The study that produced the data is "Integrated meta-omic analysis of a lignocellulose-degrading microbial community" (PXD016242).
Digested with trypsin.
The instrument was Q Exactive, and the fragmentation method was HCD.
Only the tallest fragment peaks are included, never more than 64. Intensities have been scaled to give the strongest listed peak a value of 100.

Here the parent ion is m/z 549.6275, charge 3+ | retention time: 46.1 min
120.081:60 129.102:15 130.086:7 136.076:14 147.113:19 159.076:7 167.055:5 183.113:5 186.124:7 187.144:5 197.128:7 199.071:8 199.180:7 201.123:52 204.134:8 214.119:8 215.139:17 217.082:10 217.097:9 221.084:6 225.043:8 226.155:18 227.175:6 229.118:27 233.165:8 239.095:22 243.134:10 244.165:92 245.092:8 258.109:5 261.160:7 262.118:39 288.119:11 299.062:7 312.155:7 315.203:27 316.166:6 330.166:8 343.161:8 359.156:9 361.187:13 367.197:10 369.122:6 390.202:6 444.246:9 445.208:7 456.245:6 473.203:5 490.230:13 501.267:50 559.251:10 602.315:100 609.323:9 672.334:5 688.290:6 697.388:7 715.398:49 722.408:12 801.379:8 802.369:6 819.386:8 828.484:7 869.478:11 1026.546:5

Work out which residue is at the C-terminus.
K = lysine.

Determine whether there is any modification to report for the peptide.
No reportable modification.

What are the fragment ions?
{"147.113": "y1 +K", "244.165": "y2 +P", "315.203": "y3 +A", "444.246": "y4 +E", "501.267": "y5 +G", "602.315": "y6 +T", "715.398": "y7 +L", "828.484": "y8 +I", "262.118": "b2 +FN", "361.187": "b3 +V", "490.230": "b4 +E", "819.386": "b7 +LSE", "129.102": "y1-H2O", "130.086": "y1-NH3", "226.155": "y2-H2O", "697.388": "y7-H2O", "1026.546": "y10-H2O", "245.092": "b2-NH3", "473.203": "b4-NH3", "672.334": "b6-H2O", "801.379": "b7-H2O", "802.369": "b7-NH3", "159.076": "int. TG", "183.113": "int. LS-H2O", "186.124": "int. NV-CO", "187.144": "int. LT-CO", "197.128": "int. LT-H2O", "199.071": "int. SE-H2O", "199.180": "int. IL-CO", "201.123": "int. LS", "214.119": "int. NV", "215.139": "int. LT", "217.082": "int. SE", "227.175": "int. IL", "229.118": "int. VE", "243.134": "int. EL", "258.109": "int. GEA", "288.119": "int. TGE", "312.155": "int. ELS-H2O", "330.166": "int. ELS", "343.161": "int. NVE", "359.156": "int. TGEA", "456.245": "int. NVEL", "120.081": "imm(F)"}

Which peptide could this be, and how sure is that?
FNVELSEILTGEAPK, 99%

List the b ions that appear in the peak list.
b2, b3, b4 and b7.